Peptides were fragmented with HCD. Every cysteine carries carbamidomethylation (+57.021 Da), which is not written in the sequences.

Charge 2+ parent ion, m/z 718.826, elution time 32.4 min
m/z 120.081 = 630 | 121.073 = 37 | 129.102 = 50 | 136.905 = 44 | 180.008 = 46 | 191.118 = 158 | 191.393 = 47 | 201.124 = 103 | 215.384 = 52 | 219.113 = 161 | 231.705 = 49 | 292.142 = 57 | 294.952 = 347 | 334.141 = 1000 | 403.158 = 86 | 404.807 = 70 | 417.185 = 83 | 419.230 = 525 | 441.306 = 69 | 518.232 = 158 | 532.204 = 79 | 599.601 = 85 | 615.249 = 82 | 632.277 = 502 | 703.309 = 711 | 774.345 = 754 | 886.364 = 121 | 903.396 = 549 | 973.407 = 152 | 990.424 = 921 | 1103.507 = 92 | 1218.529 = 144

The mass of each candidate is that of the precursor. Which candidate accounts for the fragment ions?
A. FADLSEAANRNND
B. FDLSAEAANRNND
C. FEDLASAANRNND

It's A: FADLSEAANRNND. The b and y ion matches total 10 for A, 5 for B and 4 for C.

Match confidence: high
Assigned peaks:
| m/z | ion |
|---|---|
| 120.08 | Imm-F |
| 191.12 | a2 |
| 201.12 | LS internal |
| 219.11 | b2 |
| 334.14 | b3 |
| 518.23 | y4 |
| 615.25 | y5-NH3 |
| 632.28 | y5 |
| 703.31 | y6 |
| 774.35 | y7 |
| 886.36 | y8-NH3 |
| 903.40 | y8 |
| 973.41 | y9-NH3 |
| 990.42 | y9 |
| 1103.51 | y10 |
| 1218.53 | y11 |